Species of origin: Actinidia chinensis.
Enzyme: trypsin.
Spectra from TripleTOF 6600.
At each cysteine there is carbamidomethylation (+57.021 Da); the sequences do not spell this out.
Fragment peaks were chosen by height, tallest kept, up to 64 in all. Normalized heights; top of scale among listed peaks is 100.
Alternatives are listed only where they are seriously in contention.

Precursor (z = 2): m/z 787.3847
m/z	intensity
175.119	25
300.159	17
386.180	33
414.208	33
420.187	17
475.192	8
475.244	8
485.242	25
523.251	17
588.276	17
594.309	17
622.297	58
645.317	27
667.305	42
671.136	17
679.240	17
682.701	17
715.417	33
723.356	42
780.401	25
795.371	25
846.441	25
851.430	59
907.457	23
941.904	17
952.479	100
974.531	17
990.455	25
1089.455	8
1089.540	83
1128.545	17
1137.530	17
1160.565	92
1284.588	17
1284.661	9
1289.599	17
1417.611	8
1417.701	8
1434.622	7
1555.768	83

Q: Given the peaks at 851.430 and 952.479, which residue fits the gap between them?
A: The gap equals 101.049 and corresponds to threonine (T), which has a residue mass of 101.048.

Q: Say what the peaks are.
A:
175.119	y1
414.208	b4
420.187	y3-17
485.242	b5
622.297	b6
645.317	y11^2
667.305	y5
723.356	b7
780.401	y6
851.430	y7
907.457	b9
952.479	y8
1089.540	y9
1160.565	y10
1289.599	y11
1417.701	y12

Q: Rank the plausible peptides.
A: VGQEAHTAITEFDR, probability 0.99

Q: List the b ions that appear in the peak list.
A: b4, b5, b6, b7 and b9.

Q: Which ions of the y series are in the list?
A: y1, y5, y6, y7, y8, y9, y10, y11 and y12.

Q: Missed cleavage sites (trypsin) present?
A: Zero.